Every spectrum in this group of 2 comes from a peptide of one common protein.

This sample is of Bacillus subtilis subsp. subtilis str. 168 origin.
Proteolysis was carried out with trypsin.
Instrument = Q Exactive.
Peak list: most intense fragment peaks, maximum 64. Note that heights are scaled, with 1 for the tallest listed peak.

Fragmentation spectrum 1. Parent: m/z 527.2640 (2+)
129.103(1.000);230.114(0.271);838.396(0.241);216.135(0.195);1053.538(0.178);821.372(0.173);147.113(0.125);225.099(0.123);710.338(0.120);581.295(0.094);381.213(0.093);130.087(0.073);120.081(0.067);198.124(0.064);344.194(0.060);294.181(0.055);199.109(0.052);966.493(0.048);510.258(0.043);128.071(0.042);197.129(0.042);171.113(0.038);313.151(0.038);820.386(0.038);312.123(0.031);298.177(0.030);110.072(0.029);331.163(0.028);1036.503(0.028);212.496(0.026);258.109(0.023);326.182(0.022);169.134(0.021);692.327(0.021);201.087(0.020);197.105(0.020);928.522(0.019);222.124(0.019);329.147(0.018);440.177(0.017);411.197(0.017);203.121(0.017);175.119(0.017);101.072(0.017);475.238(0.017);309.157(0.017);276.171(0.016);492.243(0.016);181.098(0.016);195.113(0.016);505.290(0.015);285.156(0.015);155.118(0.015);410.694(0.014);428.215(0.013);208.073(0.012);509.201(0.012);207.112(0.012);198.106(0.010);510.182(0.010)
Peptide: SKQEAESFK [99%]
Peak identities: 129.10 (y1-18), 230.11 (QE-28 internal), 838.40 (y7), 216.14 (b2), 821.37 (y7-17), 147.11 (y1), 710.34 (y6), 581.30 (y5), 381.21 (y3), 130.09 (y1-17), 120.08 (Imm-F), 198.12 (b2-18), 344.19 (b3), 294.18 (y2), 199.11 (b2-17), 966.49 (y8), 510.26 (y4), 820.39 (y7-18), 258.11 (QE internal), 326.18 (b3-18), 692.33 (y6-18), 201.09 (EA internal), 329.15 (QEA internal), 101.07 (Imm-Q), 475.24 (y8-17^2), 276.17 (y2-18), 492.24 (y4-18), 410.69 (y7-18^2)

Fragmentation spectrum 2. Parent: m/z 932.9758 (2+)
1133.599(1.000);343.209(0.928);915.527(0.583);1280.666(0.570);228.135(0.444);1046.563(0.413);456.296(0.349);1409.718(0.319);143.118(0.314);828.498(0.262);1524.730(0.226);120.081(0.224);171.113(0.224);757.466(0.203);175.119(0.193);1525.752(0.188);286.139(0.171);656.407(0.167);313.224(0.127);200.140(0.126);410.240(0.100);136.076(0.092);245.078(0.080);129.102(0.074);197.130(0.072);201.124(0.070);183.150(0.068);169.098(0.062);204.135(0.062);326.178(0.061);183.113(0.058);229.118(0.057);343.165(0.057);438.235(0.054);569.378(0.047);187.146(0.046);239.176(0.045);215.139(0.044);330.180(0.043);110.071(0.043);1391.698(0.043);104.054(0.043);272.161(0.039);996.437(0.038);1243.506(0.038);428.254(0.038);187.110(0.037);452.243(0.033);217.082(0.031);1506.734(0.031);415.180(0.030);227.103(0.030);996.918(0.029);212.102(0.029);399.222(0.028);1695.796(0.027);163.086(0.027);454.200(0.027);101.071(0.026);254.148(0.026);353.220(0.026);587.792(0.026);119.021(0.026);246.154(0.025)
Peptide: GLGLDEFSMSATSILPAR [99%]
Peak identities: 1133.60 (y11), 343.21 (y3), 915.53 (y9), 1280.67 (y12), 228.14 (b3), 1046.56 (y10), 456.30 (y4), 1409.72 (y13), 143.12 (a2), 828.50 (y8), 1524.73 (y14), 120.08 (Imm-F), 171.11 (b2), 757.47 (y7), 175.12 (y1), 286.14 (GLD internal), 656.41 (y6), 200.14 (a3), 245.08 (DE internal), 201.12 (SI internal), 169.10 (PA internal), 326.18 (y3-17), 183.11 (SI-18 internal), 229.12 (LD internal), 438.24 (b5-18), 569.38 (y5), 1391.70 (y13-18), 104.05 (Imm-M), 217.08 (DE-28 internal), 1506.73 (y14-18), 415.18 (GLDE internal), 399.22 (LGLD internal), 246.15 (y2)

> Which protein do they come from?
Phosphoenolpyruvate-protein phosphotransferase (ptsI, P08838).

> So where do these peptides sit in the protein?
GLGLDEFSMSATSILPAR (517-534), SKQEAESFK (541-549).

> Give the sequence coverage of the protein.
The protein has 570 residues and they cover 27 of them (5%).